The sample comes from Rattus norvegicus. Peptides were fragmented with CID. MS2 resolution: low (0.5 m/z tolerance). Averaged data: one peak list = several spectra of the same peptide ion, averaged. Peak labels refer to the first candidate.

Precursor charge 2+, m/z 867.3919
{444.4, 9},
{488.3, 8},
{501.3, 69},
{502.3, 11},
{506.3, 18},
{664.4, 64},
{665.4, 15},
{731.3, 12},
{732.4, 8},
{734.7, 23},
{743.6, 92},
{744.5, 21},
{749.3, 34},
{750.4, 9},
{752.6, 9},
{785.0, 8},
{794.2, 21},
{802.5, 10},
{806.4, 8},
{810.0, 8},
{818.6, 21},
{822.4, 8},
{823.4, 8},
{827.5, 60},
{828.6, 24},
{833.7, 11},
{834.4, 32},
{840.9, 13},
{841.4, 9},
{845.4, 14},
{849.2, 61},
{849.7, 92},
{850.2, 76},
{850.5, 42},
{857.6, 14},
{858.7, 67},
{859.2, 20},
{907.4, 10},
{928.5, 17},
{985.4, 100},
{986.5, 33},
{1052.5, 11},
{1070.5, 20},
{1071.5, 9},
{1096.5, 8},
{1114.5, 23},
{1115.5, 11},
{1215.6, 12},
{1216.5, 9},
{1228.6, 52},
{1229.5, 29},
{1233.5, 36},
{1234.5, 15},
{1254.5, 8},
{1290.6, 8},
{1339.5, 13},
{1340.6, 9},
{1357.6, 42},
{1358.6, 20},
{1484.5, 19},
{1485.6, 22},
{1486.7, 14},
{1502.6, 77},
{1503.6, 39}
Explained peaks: 444.4 y(4), 501.3 y(5) +G, 664.4 y(6) +Y, 827.5 y(7) +Y, 928.5 y(8) +T, 985.4 y(9) +G, 1114.5 y(10) +E, 1228.6 y(11) +N, 1357.6 y(12) +E, 743.6 y(13)^2 +K, 794.2 y(14)^2 +T, 506.3 b(4), 749.3 b(6) +NE, 806.4 b(7) +G, 907.4 b(8) +T, 1070.5 b(9) +Y, 1233.5 b(10) +Y, 1290.6 b(11) +G, 1502.6 b(13) +PD, 1096.5 y(10)-H2O, 1339.5 y(12)-H2O, 488.3 b(4)-H2O, 731.3 b(6)-H2O, 1052.5 b(9)-H2O, 1215.6 b(10)-H2O, 1485.6 y(13) or b(13)-NH3, 858.7 precursor-H2O^2, 502.3 y(5)+i, 665.4 y(6)+i, 750.4 b(6)+i, 828.6 y(7)+i, 986.5 y(9)+i, 1071.5 b(9)+i, 1115.5 y(10)+i, 1229.5 y(11)+i, 1234.5 b(10)+i, 1340.6 y(12)-H2O+i, 1358.6 y(12)+i, 1503.6 b(13)+i
Likeliest peptide: FTKENEGTYYGPDGR (confidence 99%)
Modifications: none
Chemical formula: C76H108N20O27
Calculated monoisotopic mass: 1732.7693 Da
Backbone bonds with an ion: 12 of 14
Organism: Rattus norvegicus
Order not fixed by the main ion series: P12-D13, G14-R15